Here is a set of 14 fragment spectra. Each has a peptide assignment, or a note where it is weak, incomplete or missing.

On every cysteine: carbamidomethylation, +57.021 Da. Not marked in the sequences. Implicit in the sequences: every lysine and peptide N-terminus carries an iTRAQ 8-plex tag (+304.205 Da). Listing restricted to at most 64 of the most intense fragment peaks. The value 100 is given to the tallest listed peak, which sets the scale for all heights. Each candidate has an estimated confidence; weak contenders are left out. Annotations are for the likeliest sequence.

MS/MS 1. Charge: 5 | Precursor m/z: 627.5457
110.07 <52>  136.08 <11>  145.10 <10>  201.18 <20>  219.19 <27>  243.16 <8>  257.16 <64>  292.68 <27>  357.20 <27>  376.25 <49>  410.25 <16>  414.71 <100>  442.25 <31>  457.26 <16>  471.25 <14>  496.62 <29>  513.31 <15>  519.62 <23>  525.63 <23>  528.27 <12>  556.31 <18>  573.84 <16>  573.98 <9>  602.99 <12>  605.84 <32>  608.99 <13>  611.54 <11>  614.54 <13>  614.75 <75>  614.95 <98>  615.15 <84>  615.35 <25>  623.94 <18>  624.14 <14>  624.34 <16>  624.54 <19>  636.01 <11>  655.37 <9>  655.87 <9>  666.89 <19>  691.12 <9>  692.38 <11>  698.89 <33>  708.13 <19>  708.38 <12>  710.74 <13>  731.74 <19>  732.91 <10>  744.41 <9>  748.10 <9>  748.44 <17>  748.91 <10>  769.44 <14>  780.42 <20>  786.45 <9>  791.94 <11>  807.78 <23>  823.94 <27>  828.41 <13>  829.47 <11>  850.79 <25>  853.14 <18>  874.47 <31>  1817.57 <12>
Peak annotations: y4 2+ 442.25; y6 2+ +LD 556.31; y7 2+ +V 605.84; y8 2+ +V 655.37; y9 2+ +S 698.89; y10 2+ +Y 780.42; y11 2+ +S 823.94; y13 3+ +NK 731.74; y14 3+ +I 769.44; y15 3+ +D 807.78; y16 3+ +E 850.79; y17 3+ +A 874.47; b1 +A 376.25; b2 +H 513.31; b2 2+ 257.16; b3 2+ +A 292.68; b4 2+ +E 357.20; b5 +D 828.41; b5 2+ 414.71; b6 2+ +I 471.25; b7 2+ +N 528.27; b8 3+ +K 496.62; b9 3+ +S 525.63; b11 3+ +YS 608.99; y4-CH4SO 2+ 410.25; y7-CH4SO 2+ 573.84; y9-CH4SO 2+ 666.89; y11-CH4SO 2+ 791.94; precursor-CH4SO 5+ 614.75; precursor-H2O 5+ 623.94; precursor-NH3 5+ 624.14; imm. H 110.07; imm. Y 136.08; precursor-CH4SO 5+ M+1 614.95; precursor-CH4SO 5+ M+2 615.15; precursor-CH4SO 5+ M+3 615.35; precursor-NH3 5+ M+1 624.34; precursor-NH3 5+ M+2 624.54; y8 2+ M+1 655.87
Best candidate: AHAEDINKSYSVVLDEM[Oxidation]KR
Conf.: high, 99%
Explained intensity: 78%; Backbone bonds with an ion: 14 of 18; Stretches of unproven order: L14-D15, E16-R19

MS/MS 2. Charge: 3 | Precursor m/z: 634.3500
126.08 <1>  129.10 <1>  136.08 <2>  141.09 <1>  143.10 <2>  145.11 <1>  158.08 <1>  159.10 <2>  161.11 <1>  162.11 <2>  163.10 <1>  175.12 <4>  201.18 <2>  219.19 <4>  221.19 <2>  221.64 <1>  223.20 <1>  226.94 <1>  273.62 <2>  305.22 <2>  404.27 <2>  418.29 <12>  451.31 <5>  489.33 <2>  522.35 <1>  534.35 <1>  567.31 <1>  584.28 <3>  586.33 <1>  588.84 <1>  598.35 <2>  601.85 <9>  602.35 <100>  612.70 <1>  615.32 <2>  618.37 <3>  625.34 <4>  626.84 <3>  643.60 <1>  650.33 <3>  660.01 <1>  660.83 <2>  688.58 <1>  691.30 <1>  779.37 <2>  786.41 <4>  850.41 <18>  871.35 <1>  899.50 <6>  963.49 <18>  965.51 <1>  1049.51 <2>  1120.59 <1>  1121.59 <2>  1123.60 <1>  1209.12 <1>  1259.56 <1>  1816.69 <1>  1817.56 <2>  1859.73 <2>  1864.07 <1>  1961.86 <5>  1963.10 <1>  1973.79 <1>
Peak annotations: nothing assigned
Best candidate: unknown

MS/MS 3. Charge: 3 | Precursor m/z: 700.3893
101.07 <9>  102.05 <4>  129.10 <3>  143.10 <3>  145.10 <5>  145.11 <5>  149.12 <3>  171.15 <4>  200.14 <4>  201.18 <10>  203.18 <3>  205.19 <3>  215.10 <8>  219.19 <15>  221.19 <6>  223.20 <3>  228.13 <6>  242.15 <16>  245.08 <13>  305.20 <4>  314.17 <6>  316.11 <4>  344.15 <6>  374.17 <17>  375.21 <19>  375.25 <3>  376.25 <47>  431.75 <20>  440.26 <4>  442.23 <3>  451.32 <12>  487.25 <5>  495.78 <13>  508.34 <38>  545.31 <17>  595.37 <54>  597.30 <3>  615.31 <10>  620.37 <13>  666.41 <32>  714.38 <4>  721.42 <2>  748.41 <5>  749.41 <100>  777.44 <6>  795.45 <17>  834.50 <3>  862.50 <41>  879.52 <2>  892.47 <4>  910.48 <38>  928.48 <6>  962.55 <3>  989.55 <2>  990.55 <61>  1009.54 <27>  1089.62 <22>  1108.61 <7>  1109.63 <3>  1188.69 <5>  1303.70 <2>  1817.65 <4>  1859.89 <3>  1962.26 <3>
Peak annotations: y1 +K 451.32; y2 +G 508.34; y3 +S 595.37; y4 +A 666.41; y5 +E 795.45; y6 +D 910.48; y7 +V 1009.54; y8 +V 1108.61; b1 +A 376.25; b3 +PF 620.37; b4 +E 749.41; b5 +I 862.50; b6 +Q 990.55; b7 +V 1089.62; b8 +V 1188.69; b9 +D 1303.70; y5-H2O 777.44; y6-H2O 892.47; a4 721.42; a5 834.50; a6 962.55; int. QV-CO 200.14; int. VD 215.10; int. QV 228.13; int. IQ 242.15; int. DE 245.08; int. VVD 314.17; int. DEA 316.11; int. VDE 344.15; int. PFE 374.17; int. QVVD 442.23; int. PFEI 487.25; int. PFEIQ 615.31; int. PFEIQV 714.38; imm. Q 101.07; imm. E 102.05; y8 M+1 1109.63
Best candidate: APFEIQVVDEASGK via the M+1 peak
Conf.: high, 99%
Explained intensity: 79%; Backbone bonds with an ion: 12 of 13; Stretches of unproven order: P2-F3

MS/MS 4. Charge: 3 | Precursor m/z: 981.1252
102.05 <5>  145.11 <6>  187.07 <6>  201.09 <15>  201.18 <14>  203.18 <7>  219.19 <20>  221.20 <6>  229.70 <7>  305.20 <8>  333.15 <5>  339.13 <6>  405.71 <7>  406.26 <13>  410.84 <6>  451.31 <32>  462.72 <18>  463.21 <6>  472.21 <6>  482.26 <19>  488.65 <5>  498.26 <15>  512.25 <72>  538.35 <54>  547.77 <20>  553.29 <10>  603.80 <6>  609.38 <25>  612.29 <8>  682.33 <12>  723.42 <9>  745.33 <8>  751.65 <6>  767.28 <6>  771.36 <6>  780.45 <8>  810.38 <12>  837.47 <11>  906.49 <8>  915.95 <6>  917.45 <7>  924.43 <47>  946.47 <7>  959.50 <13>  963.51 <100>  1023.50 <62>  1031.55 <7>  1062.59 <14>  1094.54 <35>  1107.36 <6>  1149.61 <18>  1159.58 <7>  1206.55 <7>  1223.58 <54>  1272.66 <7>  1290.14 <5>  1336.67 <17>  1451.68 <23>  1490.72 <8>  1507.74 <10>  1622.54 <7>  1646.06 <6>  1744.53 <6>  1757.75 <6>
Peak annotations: y1 +K 451.31; y2 +S 538.35; y3 +A 609.38; y4 +N 723.42; y5 +G 780.45; y6 +G 837.47; b1 +T 406.26; b2 +M[Oxidation] 553.29; b3 +E 682.33; b4 +Q 810.38; b5 +N 924.43; b6 +V 1023.50; b7 +A 1094.54; b8 +E 1223.58; b9 +L 1336.67; b10 +D 1451.68; y7-H3PO4 906.49; y8-H3PO4 963.51; y8-H3PO4 2+ 482.26; y9-H3PO4 1062.59; y10-H3PO4 1149.61; y14-H3PO4 1507.74; b6-CH4SO 959.50; b8-CH4SO 1159.58; b8-NH3 1206.55; b9-CH4SO 1272.66; int. GE 187.07; int. AE 201.09; imm. E 102.05
Best candidate: TM[Oxidation]EQNVAELDGGESVGS[Phospho]GGNASK
Conf.: high, 99%
Explained intensity: 66%; Backbone bonds with an ion: 16 of 22; Stretches of unproven order: G11-S17

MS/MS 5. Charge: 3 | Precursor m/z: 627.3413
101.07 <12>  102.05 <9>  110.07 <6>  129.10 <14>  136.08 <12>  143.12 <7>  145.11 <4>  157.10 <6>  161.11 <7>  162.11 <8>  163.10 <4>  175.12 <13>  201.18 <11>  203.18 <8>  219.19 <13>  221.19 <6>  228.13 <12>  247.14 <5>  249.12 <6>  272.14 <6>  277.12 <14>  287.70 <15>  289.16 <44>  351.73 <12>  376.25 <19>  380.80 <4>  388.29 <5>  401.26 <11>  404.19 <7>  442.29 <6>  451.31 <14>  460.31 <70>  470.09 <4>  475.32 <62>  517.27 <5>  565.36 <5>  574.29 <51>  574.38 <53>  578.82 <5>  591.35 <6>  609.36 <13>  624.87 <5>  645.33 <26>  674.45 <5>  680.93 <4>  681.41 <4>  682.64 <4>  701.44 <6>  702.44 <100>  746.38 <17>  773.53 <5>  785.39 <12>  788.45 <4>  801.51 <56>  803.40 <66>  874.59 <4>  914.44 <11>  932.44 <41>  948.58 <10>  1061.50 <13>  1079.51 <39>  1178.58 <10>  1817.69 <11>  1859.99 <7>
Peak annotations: y1 +R 175.12; y2 +N 289.16; y3 +D 404.19; y4 +I 517.27; y5 +G 574.29; y6 +A 645.33; y7 +T 746.38; y8 +G 803.40; y9 +E 932.44; y10 +F 1079.51; y11 +V 1178.58; b1 +A 376.25; b2 +V 475.32; b3 +V 574.38; b4 +Q 702.44; b5 +V 801.51; b6 +F 948.58; y2-NH3 272.14; y8-H2O 785.39; y9-H2O 914.44; y10-H2O 1061.50; a4 674.45; a5 773.53; int. VQ 228.13; int. VF 247.14; int. FE-CO 249.12; int. FE 277.12; imm. Q 101.07; imm. E 102.05
Best candidate: AVVQVFEGTAGIDNR
Conf.: high, 99%
Explained intensity: 69%; Backbone bonds with an ion: 14 of 14; Stretches of unproven order: none

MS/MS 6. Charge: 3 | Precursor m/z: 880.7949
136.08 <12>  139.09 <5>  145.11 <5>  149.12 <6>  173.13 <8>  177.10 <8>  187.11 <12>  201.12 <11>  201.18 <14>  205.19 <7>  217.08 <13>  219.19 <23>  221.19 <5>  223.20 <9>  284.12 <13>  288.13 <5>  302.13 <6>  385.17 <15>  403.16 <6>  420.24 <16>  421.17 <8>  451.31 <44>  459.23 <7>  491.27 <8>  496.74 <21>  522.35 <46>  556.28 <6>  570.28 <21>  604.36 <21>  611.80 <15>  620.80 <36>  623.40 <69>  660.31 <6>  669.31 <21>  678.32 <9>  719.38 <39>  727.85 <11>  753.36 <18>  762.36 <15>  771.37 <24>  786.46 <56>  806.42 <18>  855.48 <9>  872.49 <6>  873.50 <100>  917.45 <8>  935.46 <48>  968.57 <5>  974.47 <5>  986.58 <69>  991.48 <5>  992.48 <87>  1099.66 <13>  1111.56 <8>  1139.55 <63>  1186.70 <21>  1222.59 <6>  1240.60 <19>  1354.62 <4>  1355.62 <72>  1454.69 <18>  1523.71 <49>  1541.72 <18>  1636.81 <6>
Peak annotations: y1 +K 451.31; y2 +A 522.35; y3 +T 623.40; y4 +Y 786.46; y5 +S 873.50; y6 +L 986.58; y7 +I 1099.66; y8 +S 1186.70; b1 +D 420.24; b2 +A 491.27; b3 +L 604.36; b4 +D 719.38; b5 +S 806.42; b6 +E 935.46; b7 +G 992.48; b8 +F 1139.55; b9 +T 1240.60; b10 +D 1355.62; b11 +V 1454.69; b12 +S 1541.72; y5-H2O 855.48; y6-H2O 968.57; b6-H2O 917.45; b7-H2O 974.47; b9-H2O 1222.59; b12-H2O 1523.71; b13-H2O 1636.81; a8 1111.56; int. SI-CO 173.13; int. VS 187.11; int. SI 201.12; int. SE 217.08; int. DVS-H2O 284.12; int. DVS 302.13; int. SEGF 421.17; imm. Y 136.08
Best candidate: DALDSEGFTDVSILSYTAK
Conf.: high, 99%
Explained intensity: 76%; Backbone bonds with an ion: 18 of 18; Stretches of unproven order: none

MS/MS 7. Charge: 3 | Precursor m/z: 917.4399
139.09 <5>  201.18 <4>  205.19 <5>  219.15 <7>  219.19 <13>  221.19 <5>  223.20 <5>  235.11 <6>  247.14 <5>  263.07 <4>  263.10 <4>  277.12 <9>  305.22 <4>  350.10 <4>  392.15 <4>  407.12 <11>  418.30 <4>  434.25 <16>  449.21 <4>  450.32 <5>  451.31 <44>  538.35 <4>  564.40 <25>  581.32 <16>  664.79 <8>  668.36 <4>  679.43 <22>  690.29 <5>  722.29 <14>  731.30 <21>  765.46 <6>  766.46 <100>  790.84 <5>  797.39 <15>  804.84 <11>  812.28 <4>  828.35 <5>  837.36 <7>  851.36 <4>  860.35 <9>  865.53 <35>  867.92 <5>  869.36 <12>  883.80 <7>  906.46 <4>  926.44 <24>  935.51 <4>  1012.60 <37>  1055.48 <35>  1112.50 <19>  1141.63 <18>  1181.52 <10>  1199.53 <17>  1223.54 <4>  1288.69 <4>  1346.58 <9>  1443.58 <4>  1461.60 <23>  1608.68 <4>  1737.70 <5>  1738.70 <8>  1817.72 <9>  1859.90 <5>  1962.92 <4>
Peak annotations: y1 +K 451.31; y2 +I 564.40; y3 +D 679.43; y4 +S 766.46; y5 +V 865.53; y6 +F 1012.60; y7 +E 1141.63; b1 +E 434.25; b2 +F 581.32; b3 +S 668.36; b4 +E 797.39; b5 +E 926.44; b6 +E 1055.48; b7 +G 1112.50; b8 +S 1199.53; b9 +M[Oxidation] 1346.58; b10 +D 1461.60; b11 +F 1608.68; b12 +E 1737.70; b8-H2O 1181.52; b10-H2O 1443.58; int. FV-CO 219.15; int. FS 235.11; int. FV 247.14; int. M[Oxidation]D 263.07; int. DF 263.10; int. FE 277.12; int. SM[Oxidation]D 350.10; int. DFE 392.15; int. GSM[Oxidation]D 407.12; int. FVSD 449.21; tag ion 305.22; b12 M+1 1738.70
Best candidate: EFSEEEGSM[Oxidation]DFEFVSDIK via the M+1 peak
Conf.: high, 99%
Explained intensity: 73%; Backbone bonds with an ion: 17 of 17; Stretches of unproven order: none

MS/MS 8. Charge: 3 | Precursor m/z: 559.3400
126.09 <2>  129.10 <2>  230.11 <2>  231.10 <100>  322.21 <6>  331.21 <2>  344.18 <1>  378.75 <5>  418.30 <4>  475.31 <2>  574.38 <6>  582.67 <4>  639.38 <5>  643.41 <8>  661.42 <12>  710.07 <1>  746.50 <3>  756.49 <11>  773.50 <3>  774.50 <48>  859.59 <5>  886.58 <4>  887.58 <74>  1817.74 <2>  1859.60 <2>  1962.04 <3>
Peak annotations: nothing assigned
Best candidate: unknown

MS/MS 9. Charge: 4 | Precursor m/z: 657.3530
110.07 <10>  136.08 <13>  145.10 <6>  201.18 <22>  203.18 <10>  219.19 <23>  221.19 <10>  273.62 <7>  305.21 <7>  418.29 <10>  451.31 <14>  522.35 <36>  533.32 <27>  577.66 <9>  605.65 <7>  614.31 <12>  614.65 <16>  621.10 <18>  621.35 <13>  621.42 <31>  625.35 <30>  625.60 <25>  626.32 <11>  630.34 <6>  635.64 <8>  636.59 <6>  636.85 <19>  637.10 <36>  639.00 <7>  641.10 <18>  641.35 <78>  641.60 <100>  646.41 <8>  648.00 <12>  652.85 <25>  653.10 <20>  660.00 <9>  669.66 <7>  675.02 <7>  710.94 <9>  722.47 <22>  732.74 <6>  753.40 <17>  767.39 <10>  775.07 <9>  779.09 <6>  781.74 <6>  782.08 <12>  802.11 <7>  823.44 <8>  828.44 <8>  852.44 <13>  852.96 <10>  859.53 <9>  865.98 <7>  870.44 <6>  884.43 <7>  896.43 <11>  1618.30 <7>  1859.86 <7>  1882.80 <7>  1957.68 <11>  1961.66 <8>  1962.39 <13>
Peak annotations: y1 +K 451.31; y2 +A 522.35; y3 +V 621.42; y4 +T 722.47; y5 +H 859.53; y6 2+ +K 646.41; y7 2+ +E 710.94; y9 2+ +YM[Oxidation] 865.98; y9 3+ 577.66; b1 +L 418.29; b2 +D 533.32; b4 +M[Oxidation]S 767.39; b5 +E 896.43; b9 2+ 884.43; b10 3+ +H 635.64; precursor-CH4SO 4+ 641.35; precursor-H2O 4+ 652.85; precursor-NH3 4+ 653.10; imm. H 110.07; imm. Y 136.08; tag ion 305.21; precursor-CH4SO 4+ M+1 641.60
Best candidate: LDM[Oxidation]SEYM[Oxidation]EKHTVAK
Conf.: high, 99%
Explained intensity: 49%; Backbone bonds with an ion: 11 of 13; Stretches of unproven order: M3-S4, Y6-M7

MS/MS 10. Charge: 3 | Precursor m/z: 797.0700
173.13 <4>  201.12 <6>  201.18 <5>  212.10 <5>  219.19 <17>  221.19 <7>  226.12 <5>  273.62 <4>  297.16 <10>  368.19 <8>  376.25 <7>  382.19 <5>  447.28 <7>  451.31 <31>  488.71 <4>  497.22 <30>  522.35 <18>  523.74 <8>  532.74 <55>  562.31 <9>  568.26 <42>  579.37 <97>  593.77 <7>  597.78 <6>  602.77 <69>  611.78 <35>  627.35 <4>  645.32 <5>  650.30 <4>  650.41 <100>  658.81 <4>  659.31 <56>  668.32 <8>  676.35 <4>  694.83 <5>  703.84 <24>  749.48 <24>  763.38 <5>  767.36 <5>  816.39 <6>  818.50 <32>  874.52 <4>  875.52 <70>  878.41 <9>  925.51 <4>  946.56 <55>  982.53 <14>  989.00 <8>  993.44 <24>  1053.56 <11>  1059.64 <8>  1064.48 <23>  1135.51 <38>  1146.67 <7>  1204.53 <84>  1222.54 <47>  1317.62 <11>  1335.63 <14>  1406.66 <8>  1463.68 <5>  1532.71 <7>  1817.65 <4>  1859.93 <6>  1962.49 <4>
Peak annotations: y1 +K 451.31; y2 +A 522.35; y3 +Q 650.41; y6 +EY[Phospho]P[Oxidation] 1135.51; y6 2+ 568.26; y7-H3PO4 1204.53; y7-H3PO4 2+ 602.77; y8-H3PO4 1317.62; y8-H3PO4 2+ 659.31
Best candidate: DLERRIS[Phospho]EY[Phospho]P[Oxidation]QAK
Conf.: high, 98%
Explained intensity: 36%; Backbone bonds with an ion: 4 of 12; Stretches of unproven order: D1-S7, E8-P10

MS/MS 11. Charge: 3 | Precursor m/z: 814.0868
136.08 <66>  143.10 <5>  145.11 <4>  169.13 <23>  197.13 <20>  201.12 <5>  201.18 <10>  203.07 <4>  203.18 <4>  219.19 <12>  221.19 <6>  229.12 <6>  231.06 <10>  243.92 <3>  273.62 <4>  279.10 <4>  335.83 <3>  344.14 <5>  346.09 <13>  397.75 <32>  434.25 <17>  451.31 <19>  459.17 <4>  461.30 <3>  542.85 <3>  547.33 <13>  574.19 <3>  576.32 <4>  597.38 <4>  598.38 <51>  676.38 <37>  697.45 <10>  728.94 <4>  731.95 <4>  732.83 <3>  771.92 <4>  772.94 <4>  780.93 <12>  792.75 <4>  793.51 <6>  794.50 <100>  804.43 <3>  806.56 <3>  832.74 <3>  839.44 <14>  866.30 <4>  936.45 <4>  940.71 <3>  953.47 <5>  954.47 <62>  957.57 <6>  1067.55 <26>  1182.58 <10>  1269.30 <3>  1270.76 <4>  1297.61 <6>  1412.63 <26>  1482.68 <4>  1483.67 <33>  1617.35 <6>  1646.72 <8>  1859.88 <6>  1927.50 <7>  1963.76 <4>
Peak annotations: y1 +K 451.31; y2 +F 598.38; y3 +V 697.45; y4 +P 794.50; y4 2+ 397.75; y5 +Y 957.57; b1 +E 434.25; b2 +L 547.33; b3 +E 676.38; b4 +Y 839.44; b5 +D 954.47; b6 +I 1067.55; b7 +D 1182.58; b8 +D 1297.61; b9 +N[Deamidated] 1412.63; b10 +A 1483.67; b11 +Y 1646.72; b5-H2O 936.45; int. PV-CO 169.13; int. PV 197.13; int. DI-CO 201.12; int. DD-CO 203.07; int. DI 229.12; int. DD 231.06; int. YD 279.10; int. DID 344.14; int. DDN[Deamidated] 346.09; int. DIDD 459.17; imm. Y 136.08
Best candidate: ELEYDIDDN[Deamidated]AYPVFK
Conf.: low, 55%
Other contenders: ELEYDIDDNAYPVFK via the M+1 peak (very low, 35%)

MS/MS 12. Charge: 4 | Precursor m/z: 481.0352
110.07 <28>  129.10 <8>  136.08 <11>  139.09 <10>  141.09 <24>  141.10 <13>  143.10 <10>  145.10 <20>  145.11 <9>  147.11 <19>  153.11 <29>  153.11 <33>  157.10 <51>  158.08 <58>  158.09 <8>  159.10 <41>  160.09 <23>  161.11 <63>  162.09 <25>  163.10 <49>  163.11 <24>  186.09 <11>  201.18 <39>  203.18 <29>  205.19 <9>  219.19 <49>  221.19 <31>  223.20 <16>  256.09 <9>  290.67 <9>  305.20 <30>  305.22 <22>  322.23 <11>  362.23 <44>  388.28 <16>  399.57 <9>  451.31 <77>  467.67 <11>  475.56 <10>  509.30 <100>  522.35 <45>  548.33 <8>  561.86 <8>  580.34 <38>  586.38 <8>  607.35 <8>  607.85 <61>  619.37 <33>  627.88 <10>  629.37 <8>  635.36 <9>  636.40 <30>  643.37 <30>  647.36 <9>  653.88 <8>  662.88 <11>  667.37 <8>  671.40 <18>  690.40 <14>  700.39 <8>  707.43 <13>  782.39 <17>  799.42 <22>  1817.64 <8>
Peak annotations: y1 +K 451.31; y2 +A 522.35; y3 +N 636.40; y4 +A 707.43; y6 2+ +DK 627.88; y7 2+ +S 671.40; b1 +G 362.23; b2 +F 509.30; b3 +A 580.34; b4 +S 667.37; b5 +D 782.39; b6 2+ +K 607.85; b7 2+ +A 643.37; b8 2+ +N 700.39; y3-NH3 619.37; y4-NH3 690.40; y5-NH3 2+ 561.86; y7-NH3 2+ 662.88; int. SDK 635.36; tag ion 305.22
Best candidate: GFASDKANAK
Conf.: high, 99%
Explained intensity: 39%; Backbone bonds with an ion: 9 of 9; Stretches of unproven order: none

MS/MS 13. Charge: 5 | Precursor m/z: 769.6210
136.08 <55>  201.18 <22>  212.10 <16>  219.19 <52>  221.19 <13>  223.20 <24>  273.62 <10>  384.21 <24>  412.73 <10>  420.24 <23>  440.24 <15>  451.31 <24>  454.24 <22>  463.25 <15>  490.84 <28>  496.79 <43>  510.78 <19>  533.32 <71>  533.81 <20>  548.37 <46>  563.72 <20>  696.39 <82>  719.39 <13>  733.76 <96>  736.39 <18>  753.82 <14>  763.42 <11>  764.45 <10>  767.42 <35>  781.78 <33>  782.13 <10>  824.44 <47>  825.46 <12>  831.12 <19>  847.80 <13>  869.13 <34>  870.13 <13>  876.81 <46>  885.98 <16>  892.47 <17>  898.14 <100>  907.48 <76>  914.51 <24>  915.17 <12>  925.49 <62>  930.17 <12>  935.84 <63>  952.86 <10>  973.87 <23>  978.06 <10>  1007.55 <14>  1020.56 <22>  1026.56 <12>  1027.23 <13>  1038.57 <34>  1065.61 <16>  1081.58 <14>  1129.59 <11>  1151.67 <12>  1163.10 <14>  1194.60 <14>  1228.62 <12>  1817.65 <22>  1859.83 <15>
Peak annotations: y1 +K 451.31; y2 +P 548.37; y3 2+ +K 490.84; y12 3+ 781.78; y14 3+ +DM[Oxidation] 869.13; y15 3+ +S 898.14; y16 3+ +L 935.84; b1 +D 420.24; b2 +L 533.32; b3 +Y 696.39; b4 +A 767.42; b5 +G 824.44; b6 +T 925.49; b7 +L 1038.57; b8 +L 1151.67; b6-H2O 907.48; b7-H2O 1020.56; imm. Y 136.08; b5 M+1 825.46
Best candidate: DLYAGTLLSDM[Oxidation]SQEDKENIDKPK via the M+1 peak
Conf.: fairly high, 90%
Other contenders: DLYAGTLLSDM[Oxidation]SQEDKEN[Deamidated]IDKPK (very low, 5%)
Explained intensity: 50%; Backbone bonds with an ion: 13 of 22; Stretches of unproven order: D10-M11, S12-D20

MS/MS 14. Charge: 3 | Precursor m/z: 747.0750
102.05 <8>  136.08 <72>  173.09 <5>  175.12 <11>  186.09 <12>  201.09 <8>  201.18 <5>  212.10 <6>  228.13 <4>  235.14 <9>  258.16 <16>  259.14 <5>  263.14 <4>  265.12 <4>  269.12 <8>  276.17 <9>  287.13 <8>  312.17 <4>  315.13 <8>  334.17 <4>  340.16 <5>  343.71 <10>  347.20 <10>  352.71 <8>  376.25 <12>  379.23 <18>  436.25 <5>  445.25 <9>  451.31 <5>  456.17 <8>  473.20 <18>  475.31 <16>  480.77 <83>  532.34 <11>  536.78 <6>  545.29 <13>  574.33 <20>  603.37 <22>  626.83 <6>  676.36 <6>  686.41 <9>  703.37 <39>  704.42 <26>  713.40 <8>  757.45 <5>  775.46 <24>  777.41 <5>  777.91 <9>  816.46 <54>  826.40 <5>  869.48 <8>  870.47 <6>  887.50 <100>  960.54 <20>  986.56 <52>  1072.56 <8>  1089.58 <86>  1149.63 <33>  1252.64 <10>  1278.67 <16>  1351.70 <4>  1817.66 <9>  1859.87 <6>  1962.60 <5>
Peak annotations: y1 +R 175.12; y2 +T 276.17; y3 +A 347.20; y5 +NL 574.33; y6 +E 703.37; y7 +I 816.46; y8 +A 887.50; y9 +V 986.56; y10 +Y 1149.63; y11 +E 1278.67; b1 +A 376.25; b2 +V 475.31; b3 +G 532.34; b4 +A 603.37; b5 +T 704.42; b6 +A 775.46; b8 +NA 960.54; b9 +E 1089.58; b10 +Y 1252.64; b11 +V 1351.70; y2-H2O 258.16; y2-NH3 259.14; y8-H2O 869.48; y8-NH3 870.47; b5-H2O 686.41; b6-H2O 757.45; b9-NH3 1072.56; int. AT 173.09; int. AN 186.09; int. AE 201.09; int. NL 228.13; int. YV-CO 235.14; int. YV 263.14; int. TAN-H2O 269.12; int. TAN 287.13; int. NAE 315.13; int. YVA 334.17; imm. E 102.05; imm. Y 136.08
Best candidate: AVGATANAEYVAIENLATR via the M+1 peak
Conf.: high, 99%
Explained intensity: 74%; Backbone bonds with an ion: 16 of 18; Stretches of unproven order: N7-A8, N15-L16

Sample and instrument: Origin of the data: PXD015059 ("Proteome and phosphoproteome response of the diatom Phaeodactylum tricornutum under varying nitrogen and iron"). Sample species: Phaeodactylum tricornutum. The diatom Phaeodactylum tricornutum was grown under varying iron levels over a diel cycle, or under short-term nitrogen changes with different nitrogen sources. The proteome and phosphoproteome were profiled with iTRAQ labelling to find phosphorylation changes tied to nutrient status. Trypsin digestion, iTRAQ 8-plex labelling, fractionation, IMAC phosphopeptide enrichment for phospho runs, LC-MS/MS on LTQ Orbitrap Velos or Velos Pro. Acquisition was done on LTQ Orbitrap Velos.